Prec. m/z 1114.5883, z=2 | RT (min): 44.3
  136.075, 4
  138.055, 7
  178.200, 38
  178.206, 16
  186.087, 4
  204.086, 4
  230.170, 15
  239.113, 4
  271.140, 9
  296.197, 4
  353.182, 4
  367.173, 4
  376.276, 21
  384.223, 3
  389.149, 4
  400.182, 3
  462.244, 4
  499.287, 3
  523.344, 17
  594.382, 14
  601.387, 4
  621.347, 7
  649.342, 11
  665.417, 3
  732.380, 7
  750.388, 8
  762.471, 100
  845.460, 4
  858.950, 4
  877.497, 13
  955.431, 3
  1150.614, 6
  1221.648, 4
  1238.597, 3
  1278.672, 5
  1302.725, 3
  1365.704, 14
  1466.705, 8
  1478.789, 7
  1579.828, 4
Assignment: AAQIGAHTLSGAC[+57.0215]LDPAAFK[+229.1629] [secure, 99%]
Modifications: carbamidomethylation on C13 and a TMT 6/10/11-plex tag on K20
Chemical formula: C95[13C]4H159N26[15N]O29S
Calculated monoisotopic mass: 2227.1622 Da
Mass error: -0.1 ppm
Matched intensity: 74%
Source protein: Electron transfer flavoprotein-ubiquinone oxidoreductase, mitochondrial (Etfdh, Q921G7)
Position in protein: 105-124
Organism: Mus musculus
Observed mass: 2227.162 Da
Order not fixed by the main ion series: A1-Q3, G5-A6
Peaks accounted for: 376.276 is y1; 523.344 is y2; 594.382 is y3; 665.417 is y4; 762.471 is y5; 877.497 is y6; 1150.614 is y8; 1221.648 is y9; 1278.672 is y10; 1365.704 is y11; 1478.789 is y12; 1579.828 is y13; 858.950 is y14(2+); 271.140 is b3; 384.223 is b4; 649.342 is b7; 750.388 is b8; 1238.597 is b13; 1466.705 is b15; 732.380 is b8-H2O; 845.460 is b9-H2O; 621.347 is a7; 239.113 is internal HT; 367.173 is internal GAHT; 389.149 is internal C[+57.0215]LD; 230.170 is whole tag

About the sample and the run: Sample: Mus musculus. The sample: run type: fraction series; material: liver; genotype: Hlcs floxed; time: 24 h fasted; tmt mix: eGFP-injected control and iCre-injected Hlcs liver knockout; fraction: 2. Protease for the digest: trypsin. Mass spectrometer Orbitrap Fusion Lumos, fragmentation HCD.